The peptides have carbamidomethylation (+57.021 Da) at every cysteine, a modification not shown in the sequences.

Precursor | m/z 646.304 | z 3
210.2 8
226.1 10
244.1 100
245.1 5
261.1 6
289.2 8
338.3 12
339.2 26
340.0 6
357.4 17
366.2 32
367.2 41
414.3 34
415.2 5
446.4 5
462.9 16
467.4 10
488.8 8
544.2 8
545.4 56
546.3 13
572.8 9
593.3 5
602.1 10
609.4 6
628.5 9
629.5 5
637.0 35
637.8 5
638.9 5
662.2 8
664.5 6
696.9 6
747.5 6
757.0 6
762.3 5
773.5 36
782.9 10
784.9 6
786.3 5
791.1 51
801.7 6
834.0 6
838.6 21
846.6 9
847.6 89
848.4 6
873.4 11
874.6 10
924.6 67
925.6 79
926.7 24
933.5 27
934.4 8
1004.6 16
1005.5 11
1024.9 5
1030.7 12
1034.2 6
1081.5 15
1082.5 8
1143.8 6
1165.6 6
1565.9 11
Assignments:
244.1: y2 +PK
357.4: y3 +I
414.3: y4 +G
545.4: y5 +M
773.5: y7 +EV
933.5: y8 +C
467.4: y8++
786.3: b6
873.4: b7 +S
696.9: b11++
762.3: b12++ +M
791.1: b13++ +G
847.6: b14++ +I
339.2: y3-H2O
838.6: b14-H2O++
415.2: y4 M+1
546.3: y5 M+1
934.4: y8 M+1
Peptide: KLQWDDSMCEVMGIPK [0.99]
PTMs: only the fixed ones
Calculated monoisotopic mass: 1935.8893 Da
Cleavages seen: 8 of 15
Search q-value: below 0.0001
Neutral mass: 1935.890 Da
Residues whose order the peaks leave open: K1-D6, E10-V11, P15-K16

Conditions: The biological material was derived from Cutibacterium granulosum DSM 20700. The proteins had been digested by trypsin. Mass spectrometer Orbitrap Fusion Lumos, fragmentation CID. Fragments were measured at unit resolution, so match them within 0.5 m/z.